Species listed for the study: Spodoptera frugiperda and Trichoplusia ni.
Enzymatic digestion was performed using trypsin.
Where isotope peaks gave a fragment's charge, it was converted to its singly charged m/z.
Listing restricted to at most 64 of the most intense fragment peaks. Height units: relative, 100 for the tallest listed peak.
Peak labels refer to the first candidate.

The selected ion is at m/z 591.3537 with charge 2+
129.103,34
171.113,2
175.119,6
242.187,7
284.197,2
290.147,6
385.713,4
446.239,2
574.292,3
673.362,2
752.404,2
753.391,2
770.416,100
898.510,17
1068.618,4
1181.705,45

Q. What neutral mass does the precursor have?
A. It comes to 1180.693 Da, via (m/z − 1.00728) × 2.

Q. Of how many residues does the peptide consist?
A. The peptide is 11 residues long.

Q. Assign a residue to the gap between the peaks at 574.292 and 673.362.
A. That is a gap of 99.070, so it matches valine (V) (residue mass 99.068).

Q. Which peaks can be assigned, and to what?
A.
* 770.416 = y7
* 1181.705 = prec
* 898.510 = y8
* 242.187 = internal-LK
* 175.119 = y1
* 290.147 = y2
* 385.713 = y7++
* 1068.618 = y10
* 574.292 = y5
* 446.239 = y4
* 673.362 = y6
* 753.391 = y7-NH3
* 284.197 = b3
* 171.113 = b2

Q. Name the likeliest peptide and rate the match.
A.
#1 LGLKPVQGVN[Deamidated]R (0.99)

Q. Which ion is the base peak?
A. At m/z 770.416 the ion is y7, which denotes the last 7 residues (PVQGVNR), charge 1+.